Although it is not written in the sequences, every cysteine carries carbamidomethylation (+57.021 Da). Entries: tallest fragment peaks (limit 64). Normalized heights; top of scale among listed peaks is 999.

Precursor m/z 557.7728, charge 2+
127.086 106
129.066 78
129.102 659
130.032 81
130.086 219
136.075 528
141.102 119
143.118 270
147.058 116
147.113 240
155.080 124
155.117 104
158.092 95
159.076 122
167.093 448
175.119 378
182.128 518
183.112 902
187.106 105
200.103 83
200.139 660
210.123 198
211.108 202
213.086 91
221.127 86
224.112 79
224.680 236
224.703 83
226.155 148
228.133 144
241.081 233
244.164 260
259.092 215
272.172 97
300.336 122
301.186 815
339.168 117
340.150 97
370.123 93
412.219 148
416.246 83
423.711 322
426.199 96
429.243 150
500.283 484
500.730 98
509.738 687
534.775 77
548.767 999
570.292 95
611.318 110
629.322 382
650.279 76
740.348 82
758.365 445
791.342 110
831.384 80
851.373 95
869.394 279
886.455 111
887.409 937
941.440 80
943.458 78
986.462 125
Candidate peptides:
1) QVEEEAQGPK: 99%
Modified residues: none
Precursor error: +0.7 ppm
Matched intensity: 56%
Bonds covered: 9 of 9
Measured neutral mass: 1113.531 Da
Order not shown by the fragments: none
Fragment assignments: 127.09 (int GP-CO) | 129.10 (y_1-H2O) | 130.09 (y_1-NH3) | 147.11 (y_1) | 155.08 (int GP) | 200.10 (int AQ) | 200.14 (a_2) | 210.12 (b_2-H2O) | 211.11 (b_2-NH3) | 226.16 (y_2-H2O) | 228.13 (b_2) | 241.08 (int EE-H2O) | 244.16 (y_2) | 259.09 (int EE) | 301.19 (y_3) | 339.17 (b_3-H2O) | 340.15 (b_3-NH3) | 412.22 (y_4-NH3) | 429.24 (y_4) | 500.28 (y_5) | 548.77 (prec-H2O²⁺) | 611.32 (y_6-H2O) | 629.32 (y_6) | 740.35 (y_7-H2O) | 758.37 (y_7) | 869.39 (y_8-H2O) | 887.41 (y_8) | 986.46 (y_9)

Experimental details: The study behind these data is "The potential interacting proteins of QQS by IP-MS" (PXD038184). Material from Arabidopsis thaliana was analysed. Digest: trypsin. MS2 spectra: HCD, acquired on LTQ.